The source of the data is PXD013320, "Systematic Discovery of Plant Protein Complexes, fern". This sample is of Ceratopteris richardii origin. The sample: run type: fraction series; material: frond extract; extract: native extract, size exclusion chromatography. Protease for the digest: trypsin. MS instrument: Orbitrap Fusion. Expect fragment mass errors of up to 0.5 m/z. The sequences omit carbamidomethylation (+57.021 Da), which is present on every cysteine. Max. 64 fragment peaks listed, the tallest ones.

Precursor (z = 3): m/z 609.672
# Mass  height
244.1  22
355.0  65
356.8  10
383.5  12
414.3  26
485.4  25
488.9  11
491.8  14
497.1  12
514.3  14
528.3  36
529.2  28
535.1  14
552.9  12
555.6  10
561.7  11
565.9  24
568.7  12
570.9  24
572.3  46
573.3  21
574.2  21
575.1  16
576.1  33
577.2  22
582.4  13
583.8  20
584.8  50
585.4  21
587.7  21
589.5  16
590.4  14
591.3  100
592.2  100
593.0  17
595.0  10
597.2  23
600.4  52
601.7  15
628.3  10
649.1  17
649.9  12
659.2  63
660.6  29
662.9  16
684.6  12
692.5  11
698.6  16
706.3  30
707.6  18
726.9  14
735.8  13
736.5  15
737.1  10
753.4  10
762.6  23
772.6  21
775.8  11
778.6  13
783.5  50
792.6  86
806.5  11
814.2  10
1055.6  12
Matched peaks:
| m/z | ion |
|---|---|
| 244.1 | y2 +PK |
| 414.3 | y4 +GL |
| 485.4 | y5 +A |
| 572.3 | y6 +S |
| 659.2 | y7 +S |
| 772.6 | y8 +L |
| 355.0 | b6^2+ |
| 1055.6 | b9 +SFL |
| 528.3 | b9^2+ |
| 584.8 | b10^2+ +L |
| 628.3 | b11^2+ +S |
| 735.8 | b14^2+ +SAG |
| 792.6 | b15^2+ +L |
| 783.5 | b15-H2O^2+ |
| 576.1 | y16^3+ or b10-H2O^2+ |
| 573.3 | y6 isotope |
First choice: TQHLDLSFLLSSAGLPK (99%)
Molecular formula: C83H135N21O25; Intensity explained: 37%; Bond coverage: 8 of 16; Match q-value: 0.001; Protein: glutamate synthase (ferredoxin) (KP509_38G027700, A0A8T2Q2J3); Residues: 1307-1323; Observed mass: 1825.994 Da; Residues whose order the peaks leave open: T1-L6, S7-L9, P16-K17